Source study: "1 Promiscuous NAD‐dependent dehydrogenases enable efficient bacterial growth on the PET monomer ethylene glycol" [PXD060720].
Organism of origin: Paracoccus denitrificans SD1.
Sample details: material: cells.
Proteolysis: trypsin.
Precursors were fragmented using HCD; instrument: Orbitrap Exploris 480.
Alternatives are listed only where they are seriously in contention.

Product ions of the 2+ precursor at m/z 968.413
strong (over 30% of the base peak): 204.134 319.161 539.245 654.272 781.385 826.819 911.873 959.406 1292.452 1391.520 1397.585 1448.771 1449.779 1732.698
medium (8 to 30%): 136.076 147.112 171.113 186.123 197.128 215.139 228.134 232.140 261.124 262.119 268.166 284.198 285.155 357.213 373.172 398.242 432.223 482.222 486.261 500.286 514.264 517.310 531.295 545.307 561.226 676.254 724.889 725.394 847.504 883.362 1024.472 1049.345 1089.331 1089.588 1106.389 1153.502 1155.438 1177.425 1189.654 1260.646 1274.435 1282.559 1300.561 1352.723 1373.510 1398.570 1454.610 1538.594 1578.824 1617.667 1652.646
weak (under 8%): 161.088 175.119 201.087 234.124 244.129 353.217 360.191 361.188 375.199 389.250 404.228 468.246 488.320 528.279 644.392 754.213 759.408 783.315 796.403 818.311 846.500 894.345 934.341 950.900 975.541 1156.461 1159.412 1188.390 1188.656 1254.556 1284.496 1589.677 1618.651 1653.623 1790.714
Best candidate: IGLNFVDAGDEEDGYDGK with a sodium ion in place of a proton (+21.982 Da) (unlocalised)
Match probability: 0.90
Organism: Paracoccus denitrificans
Annotated peaks: 147.112 y1, 204.134 y2, 319.161 y3, 482.222 y4, 539.245 y5, 654.272 y6, 783.315 y7, 934.341 y8, 1106.389 y10, 1177.425 y11, 1292.452 y12, 1391.520 y13, 1538.594 y14, 1652.646 y15, 826.819 y15 2+, 883.362 y16 2+, 911.873 y17 2+, 171.113 b2, 284.198 b3, 398.242 b4, 545.307 b5, 759.408 b7, 1282.559 b12, 1397.585 b13, 1454.610 b14, 1617.667 b15, 1732.698 b16, 186.123 y2-H2O, 1159.412 y11-H2O, 1274.435 y12-H2O, 1373.510 y13-H2O, 818.311 y15-NH3 2+, 528.279 b5-NH3, 517.310 a5, 1254.556 a12, 1589.677 a15, 959.406 precursor-H2O 2+, 228.134 internal LN, 234.124 internal NF-CO, 262.119 internal NF, 285.155 internal GLN, 361.188 internal NFV, 432.223 internal GLNF, 136.076 imm. Y